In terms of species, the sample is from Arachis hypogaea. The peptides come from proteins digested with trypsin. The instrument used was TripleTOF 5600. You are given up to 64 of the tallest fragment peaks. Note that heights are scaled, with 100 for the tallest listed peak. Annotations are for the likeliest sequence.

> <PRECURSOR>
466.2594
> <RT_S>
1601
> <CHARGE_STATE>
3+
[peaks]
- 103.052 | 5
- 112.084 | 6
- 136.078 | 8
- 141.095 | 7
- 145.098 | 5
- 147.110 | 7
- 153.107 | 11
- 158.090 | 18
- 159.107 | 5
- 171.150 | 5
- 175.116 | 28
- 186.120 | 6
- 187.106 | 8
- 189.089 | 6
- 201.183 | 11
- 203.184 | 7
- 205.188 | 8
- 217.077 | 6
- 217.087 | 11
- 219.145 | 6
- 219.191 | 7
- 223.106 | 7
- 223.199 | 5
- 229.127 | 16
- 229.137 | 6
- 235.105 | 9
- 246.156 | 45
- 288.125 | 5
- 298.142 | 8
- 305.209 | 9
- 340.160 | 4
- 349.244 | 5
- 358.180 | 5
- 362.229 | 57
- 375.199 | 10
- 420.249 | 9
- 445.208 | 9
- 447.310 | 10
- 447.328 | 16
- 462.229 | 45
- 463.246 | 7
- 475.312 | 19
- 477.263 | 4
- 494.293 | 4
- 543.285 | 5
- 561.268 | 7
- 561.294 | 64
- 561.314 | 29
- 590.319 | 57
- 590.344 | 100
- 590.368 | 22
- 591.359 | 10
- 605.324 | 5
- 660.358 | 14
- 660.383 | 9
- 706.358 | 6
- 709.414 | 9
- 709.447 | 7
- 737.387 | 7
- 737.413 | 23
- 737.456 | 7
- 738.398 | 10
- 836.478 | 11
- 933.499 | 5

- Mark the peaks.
  175.116 (y1 +R), 246.156 (y2 +A), 375.199 (y3 +E), 462.229 (y4 +S), 561.294 (y5 +V), 660.358 (y6 +V), 362.229 (b1 +(+304.21)-G), 475.312 (b2 +L), 590.344 (b3 +D), 737.413 (b4 +F), 836.478 (b5 +V), 158.090 (y1-NH3), 229.127 (y2-NH3), 445.208 (y4-NH3), 223.106 (y4-NH3^2), 543.285 (y5-H2O), 447.328 (a2), 709.414 (a4), 187.106 (internal VS), 305.209 (tag ion)

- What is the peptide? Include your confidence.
  (+304.21)-GLDFVVSEAR, confident, 99%